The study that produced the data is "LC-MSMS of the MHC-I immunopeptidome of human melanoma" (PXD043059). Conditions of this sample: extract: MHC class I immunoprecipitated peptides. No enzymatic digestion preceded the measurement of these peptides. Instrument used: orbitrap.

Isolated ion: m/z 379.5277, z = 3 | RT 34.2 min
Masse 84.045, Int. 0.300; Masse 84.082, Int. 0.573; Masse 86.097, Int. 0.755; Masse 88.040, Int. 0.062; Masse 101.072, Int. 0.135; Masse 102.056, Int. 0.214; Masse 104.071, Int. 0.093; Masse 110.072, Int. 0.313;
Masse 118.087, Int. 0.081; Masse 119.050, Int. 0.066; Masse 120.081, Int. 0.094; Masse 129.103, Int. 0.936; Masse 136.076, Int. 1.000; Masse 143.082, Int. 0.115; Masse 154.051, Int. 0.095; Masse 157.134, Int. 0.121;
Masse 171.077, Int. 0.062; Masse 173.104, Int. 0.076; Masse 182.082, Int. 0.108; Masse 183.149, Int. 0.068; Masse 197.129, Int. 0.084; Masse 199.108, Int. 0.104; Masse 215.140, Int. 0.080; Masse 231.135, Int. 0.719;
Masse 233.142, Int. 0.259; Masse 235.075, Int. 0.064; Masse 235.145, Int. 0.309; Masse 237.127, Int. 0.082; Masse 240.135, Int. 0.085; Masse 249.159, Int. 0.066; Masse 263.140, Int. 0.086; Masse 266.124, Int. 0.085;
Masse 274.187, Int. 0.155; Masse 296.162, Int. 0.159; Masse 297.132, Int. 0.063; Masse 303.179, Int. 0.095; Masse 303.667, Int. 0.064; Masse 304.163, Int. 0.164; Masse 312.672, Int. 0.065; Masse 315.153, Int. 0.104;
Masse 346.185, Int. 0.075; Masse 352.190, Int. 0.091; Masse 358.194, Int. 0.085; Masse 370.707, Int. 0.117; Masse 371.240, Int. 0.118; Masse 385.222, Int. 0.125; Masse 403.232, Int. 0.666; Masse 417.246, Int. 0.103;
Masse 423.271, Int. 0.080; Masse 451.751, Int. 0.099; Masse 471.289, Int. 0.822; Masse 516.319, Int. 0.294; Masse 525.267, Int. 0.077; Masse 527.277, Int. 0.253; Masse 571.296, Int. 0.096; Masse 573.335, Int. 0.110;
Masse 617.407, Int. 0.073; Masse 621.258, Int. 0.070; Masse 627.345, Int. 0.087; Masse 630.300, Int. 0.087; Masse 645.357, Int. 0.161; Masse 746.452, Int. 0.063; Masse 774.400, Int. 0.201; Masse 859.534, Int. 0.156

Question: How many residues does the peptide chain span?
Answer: 9 residues long.

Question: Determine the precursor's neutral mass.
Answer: M = (m/z − 1.00728) × 3 = 1135.561 Da.

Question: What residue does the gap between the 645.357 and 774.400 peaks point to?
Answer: With a residue mass of 129.043, glutamate (E) matches the gap of 129.043.

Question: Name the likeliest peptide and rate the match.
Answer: SM[Oxidation]KEELERV (0.99)

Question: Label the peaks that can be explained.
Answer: 84.045 [Imm-E-H2O]; 84.082 [Imm-K-NH3]; 86.097 [Imm-L/I]; 102.056 [Imm-E]; 118.087 [y1]; 171.077 [b2-CH4SO]; 235.075 [b2]; 274.187 [y2]; 358.194 [parent-CH4SO^3]; 385.222 [y3-H2O]; 403.232 [y3]; 451.751 [y7^2]; 516.319 [y4]; 525.267 [y8^2]; 621.258 [b5]; 627.345 [y5-H2O]; 645.357 [y5]; 774.400 [y6]

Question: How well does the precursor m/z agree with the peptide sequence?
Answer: We calculate m/z 379.5254, so the error is +6.1 ppm.

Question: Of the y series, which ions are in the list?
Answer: y1, y2, y3, y4, y5, y6, y7 and y8.

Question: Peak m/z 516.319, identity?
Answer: mz=516.319; ion=y4; description=the last 4 residues (LERV), charge 1+